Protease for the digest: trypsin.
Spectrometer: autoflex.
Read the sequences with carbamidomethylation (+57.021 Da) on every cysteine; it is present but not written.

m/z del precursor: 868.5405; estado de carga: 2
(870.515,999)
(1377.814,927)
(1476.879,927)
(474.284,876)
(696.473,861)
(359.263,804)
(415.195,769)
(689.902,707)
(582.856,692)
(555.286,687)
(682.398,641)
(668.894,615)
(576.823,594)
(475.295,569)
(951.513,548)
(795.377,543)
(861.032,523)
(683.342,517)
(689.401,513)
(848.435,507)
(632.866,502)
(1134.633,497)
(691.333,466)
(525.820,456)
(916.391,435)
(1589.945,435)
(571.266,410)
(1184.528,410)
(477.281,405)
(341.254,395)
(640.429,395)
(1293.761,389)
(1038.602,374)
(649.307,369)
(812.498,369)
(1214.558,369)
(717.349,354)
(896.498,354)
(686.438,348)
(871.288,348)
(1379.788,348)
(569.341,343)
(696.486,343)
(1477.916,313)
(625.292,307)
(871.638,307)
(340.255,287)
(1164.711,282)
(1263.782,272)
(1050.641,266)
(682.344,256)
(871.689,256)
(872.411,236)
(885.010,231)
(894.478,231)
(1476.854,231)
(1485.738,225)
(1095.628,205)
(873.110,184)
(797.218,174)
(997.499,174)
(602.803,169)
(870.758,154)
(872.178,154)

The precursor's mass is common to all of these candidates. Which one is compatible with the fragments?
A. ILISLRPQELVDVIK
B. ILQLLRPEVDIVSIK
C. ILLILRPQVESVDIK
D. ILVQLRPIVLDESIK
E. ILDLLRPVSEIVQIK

Answer: A, ILISLRPQELVDVIK. Number of matched b and y ions: 11 for A, 2 for B, 4 for C, 2 for D and 2 for E.

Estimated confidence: secure
Explained peaks: b12 at 1377.814, b13 at 1476.879, y4 at 474.284, b6 at 696.473, y3 at 359.263, y12-H2O^2 at 689.902, b12^2 at 689.401, b9^2 at 525.820, b14 at 1589.945, y3-H2O at 341.254, y6 at 686.438, y12-NH3 at 1379.788, b3 at 340.255, b9 at 1050.641